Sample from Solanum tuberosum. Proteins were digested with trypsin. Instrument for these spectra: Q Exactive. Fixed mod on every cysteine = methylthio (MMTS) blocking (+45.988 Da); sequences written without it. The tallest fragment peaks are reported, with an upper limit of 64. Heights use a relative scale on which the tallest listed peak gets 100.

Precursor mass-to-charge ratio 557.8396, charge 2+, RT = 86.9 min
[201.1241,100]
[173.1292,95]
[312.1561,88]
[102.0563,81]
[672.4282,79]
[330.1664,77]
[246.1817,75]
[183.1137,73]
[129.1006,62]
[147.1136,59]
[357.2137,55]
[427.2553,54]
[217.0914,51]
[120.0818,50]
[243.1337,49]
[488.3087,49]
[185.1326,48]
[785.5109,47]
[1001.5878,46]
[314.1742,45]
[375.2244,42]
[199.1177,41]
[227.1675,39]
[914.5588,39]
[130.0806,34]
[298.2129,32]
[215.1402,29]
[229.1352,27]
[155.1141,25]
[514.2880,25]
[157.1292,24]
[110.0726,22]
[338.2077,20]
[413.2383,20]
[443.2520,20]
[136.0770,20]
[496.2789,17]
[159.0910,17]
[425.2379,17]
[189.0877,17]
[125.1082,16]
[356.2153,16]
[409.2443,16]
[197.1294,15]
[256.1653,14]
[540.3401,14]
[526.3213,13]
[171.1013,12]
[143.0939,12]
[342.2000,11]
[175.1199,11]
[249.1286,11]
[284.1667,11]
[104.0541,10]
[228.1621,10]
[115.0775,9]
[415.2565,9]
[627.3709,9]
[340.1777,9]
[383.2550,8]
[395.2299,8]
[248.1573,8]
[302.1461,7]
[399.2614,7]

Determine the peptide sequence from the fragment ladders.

Precursor m/z 557.8396, charge 2+, neutral mass 1113.665 Da.

The y ladder begins at 19.018 (water plus a proton) and is read from the C-terminus:
y1 147.1136: +128.0958 = K
y2 246.1817: +99.0681 = V
y3 375.2244: +129.0427 = E
y4 488.3087: +113.0843 = L/I
y6 672.4282: +184.1195 = possibly A + L/I
y7 785.5109: +113.0827 = L/I
y8 914.5588: +129.0479 = E
y9 1001.5878: +87.0290 = S
The gap from the last y ion to the whole peptide (MH+) is 113.08, which corresponds to L/I

b ladder, read from the N-terminal end, beginning with a proton (1.007):
b2 201.1241: +200.1168 = possibly L/I + S, or T + V
b3 330.1664: +129.0423 = E
b4 443.2520: +113.0856 = L/I
b6 627.3709: +184.1189 = possibly A + L/I

Together the steps give LSEL[gap 184.1189]LEVK, with each open stretch written as its mass. Mass does not tell L from I, so L stands for either.

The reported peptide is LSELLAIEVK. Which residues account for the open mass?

184.1189: LA, 184.121 by calculation
Total: 1113.665 Da calculated, 1113.665 Da from the precursor.

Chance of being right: 0.99
Fragment matches: 201.1241 = b2, 173.1292 = a2, 312.1561 = b3-H2O, 102.0563 = imm E, 672.4282 = y6, 330.1664 = b3, 246.1817 = y2, 183.1137 = b2-H2O, 147.1136 = y1, 357.2137 = y3-H2O, 427.2553 = internal ELLA, 243.1337 = internal EL, 488.3087 = y4, 785.5109 = y7, 1001.5878 = y9, 314.1742 = internal AIE, 375.2244 = y3, 914.5588 = y8, 298.2129 = internal LLA, 215.1402 = internal EL-CO, 413.2383 = internal AIEV, 443.2520 = b4, 425.2379 = b4-H2O, 342.2000 = internal IEV, 415.2565 = a4, 627.3709 = b6